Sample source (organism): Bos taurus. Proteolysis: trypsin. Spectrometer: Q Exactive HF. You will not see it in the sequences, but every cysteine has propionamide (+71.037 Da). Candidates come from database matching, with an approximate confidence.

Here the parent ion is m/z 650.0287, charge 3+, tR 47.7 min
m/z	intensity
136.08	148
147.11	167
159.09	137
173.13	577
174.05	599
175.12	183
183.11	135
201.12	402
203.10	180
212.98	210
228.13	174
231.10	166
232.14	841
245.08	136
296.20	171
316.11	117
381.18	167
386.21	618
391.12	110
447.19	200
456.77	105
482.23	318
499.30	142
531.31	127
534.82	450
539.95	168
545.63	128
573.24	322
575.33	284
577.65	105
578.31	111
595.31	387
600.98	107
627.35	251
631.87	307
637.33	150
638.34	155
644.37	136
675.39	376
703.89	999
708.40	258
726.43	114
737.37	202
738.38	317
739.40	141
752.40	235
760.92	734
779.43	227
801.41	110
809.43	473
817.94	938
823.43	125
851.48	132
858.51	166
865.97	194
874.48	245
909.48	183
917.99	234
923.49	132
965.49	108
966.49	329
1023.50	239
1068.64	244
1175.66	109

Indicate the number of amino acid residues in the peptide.
A total of 18 residues.

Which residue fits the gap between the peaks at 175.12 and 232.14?
Taking the difference yields 57.02, in agreement with glycine (G), residue mass 57.02.

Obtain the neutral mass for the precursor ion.
The calculation (m/z − 1.00728) × 3 returns 1947.064 Da.

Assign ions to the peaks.
175.12	y1 +R
232.14	y2 +G
575.33	y10²⁺
631.87	y11²⁺ +I
675.39	y12²⁺ +S
703.89	y13²⁺ +G
760.92	y14²⁺ +N
817.94	y15²⁺ +N
545.63	y15³⁺
874.48	y16²⁺ +L
917.99	y17²⁺ +S
201.12	b2 +LS
752.40	y14-NH3²⁺
809.43	y15-NH3²⁺
865.97	y16-NH3²⁺
909.48	y17-NH3²⁺
183.11	b2-H2O
296.20	b3-H2O
173.13	a2
228.13	int. LN

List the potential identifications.
#1 LSLNNGSITHLVVRPDGR [99%]